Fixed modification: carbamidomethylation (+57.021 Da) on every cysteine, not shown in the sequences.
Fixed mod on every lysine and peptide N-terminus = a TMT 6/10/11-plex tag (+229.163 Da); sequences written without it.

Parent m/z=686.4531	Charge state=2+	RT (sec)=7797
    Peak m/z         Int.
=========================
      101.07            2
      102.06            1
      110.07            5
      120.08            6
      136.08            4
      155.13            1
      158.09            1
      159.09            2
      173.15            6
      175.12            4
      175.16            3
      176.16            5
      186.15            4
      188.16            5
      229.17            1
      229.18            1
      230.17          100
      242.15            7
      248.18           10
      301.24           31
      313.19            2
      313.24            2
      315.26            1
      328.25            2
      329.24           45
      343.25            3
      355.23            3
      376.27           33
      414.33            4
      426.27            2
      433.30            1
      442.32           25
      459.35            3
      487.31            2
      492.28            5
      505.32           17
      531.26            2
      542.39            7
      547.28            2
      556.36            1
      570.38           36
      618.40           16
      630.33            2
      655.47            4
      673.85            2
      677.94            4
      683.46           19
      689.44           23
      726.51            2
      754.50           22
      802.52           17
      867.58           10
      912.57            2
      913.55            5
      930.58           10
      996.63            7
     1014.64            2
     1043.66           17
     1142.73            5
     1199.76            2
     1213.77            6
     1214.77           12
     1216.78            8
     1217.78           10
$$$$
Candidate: VLQLALEK 0.99
Chemical formula: C58[13C]8H116N12[15N]2O16; Explained intensity: 78%; From protein: Antiviral innate immune response receptor RIG-I (Rigi, Q6Q899); Position in protein: 170-177; Organism: Mus musculus; Precursor neutral mass: 1370.892 Da
Interpreted peaks: 376.27 -> y1, 505.32 -> y2, 618.40 -> y3, 689.44 -> y4, 802.52 -> y5, 930.58 -> y6, 1043.66 -> y7, 329.24 -> b1, 442.32 -> b2, 570.38 -> b3, 683.46 -> b4, 754.50 -> b5, 867.58 -> b6, 996.63 -> b7, 487.31 -> y2-H2O, 912.57 -> y6-H2O, 913.55 -> y6-NH3, 301.24 -> a1, 414.33 -> a2, 542.39 -> a3, 655.47 -> a4, 726.51 -> a5, 677.94 -> prec-NH3^2, 242.15 -> internal-LQ, 313.19 -> internal-QLA, 355.23 -> internal-LQL, 426.27 -> internal-LQLA, 101.07 -> immonium Q, 102.06 -> immonium E, 230.17 -> cleaved tag

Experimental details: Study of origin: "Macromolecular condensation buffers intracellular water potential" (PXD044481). Species sampled: Mus musculus. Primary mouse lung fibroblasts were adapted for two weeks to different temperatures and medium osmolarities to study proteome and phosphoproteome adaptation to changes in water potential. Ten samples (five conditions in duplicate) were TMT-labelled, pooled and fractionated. Experimental condition: material: primary lung fibroblasts; tmt channels: control, hypoosmotic, hyperosmotic, low temperature, high temperature (duplicates) mixed in one run. Proteolytic enzyme: trypsin. Spectra from Q Exactive, fragmentation method HCD.